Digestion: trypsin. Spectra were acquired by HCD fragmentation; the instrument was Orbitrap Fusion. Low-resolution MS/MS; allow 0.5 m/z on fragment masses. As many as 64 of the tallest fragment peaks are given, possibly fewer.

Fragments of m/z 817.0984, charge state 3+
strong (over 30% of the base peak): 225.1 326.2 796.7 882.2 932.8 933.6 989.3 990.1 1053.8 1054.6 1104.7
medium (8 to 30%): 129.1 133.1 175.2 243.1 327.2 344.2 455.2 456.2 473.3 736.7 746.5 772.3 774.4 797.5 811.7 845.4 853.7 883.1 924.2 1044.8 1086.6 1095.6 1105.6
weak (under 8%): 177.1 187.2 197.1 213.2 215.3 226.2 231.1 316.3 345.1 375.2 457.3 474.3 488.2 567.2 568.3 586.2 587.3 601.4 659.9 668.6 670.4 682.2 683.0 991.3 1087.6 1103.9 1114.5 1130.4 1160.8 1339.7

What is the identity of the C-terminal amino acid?
Arginine (R).

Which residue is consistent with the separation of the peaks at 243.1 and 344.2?
Gap of 101.1 observed, consistent with residue mass 101.0 for threonine (T).

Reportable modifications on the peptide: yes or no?
Yes, as follows: acetylation on the N-terminus.

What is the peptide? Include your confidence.
[Acetyl]-SLTELTGNPRHDQLLMLIAER
How sure: 0.99

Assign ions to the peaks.
175.2: y1
215.3: a2
225.1: b2-H2O
243.1: b2
316.3: a3
326.2: b3-H2O
344.2: b3
375.2: y3
455.2: b4-H2O
456.2: b4-H2O+i
473.3: b4
474.3: b4+i
488.2: y4
586.2: b5
659.9: y17³⁺
736.7: y19³⁺
746.5: b13²⁺
774.4: y20³⁺
796.7: y13²⁺
845.4: y7
853.7: y14²⁺
882.2: y15²⁺
932.8: y16²⁺
989.3: y17²⁺
1044.8: y18-H2O²⁺
1053.8: y18²⁺
1086.6: y9
1095.6: y19-NH3²⁺ or y19-H2O²⁺
1160.8: y20²⁺

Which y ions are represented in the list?
y1, y3, y4, y7, y9, y13, y14, y15, y16, y17, y18, y19 and y20.

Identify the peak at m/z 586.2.
The signal at m/z 586.2 is annotated b5: the first 5 residues (SLTEL), charge 1+.

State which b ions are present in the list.
b2, b3, b4, b5 and b13.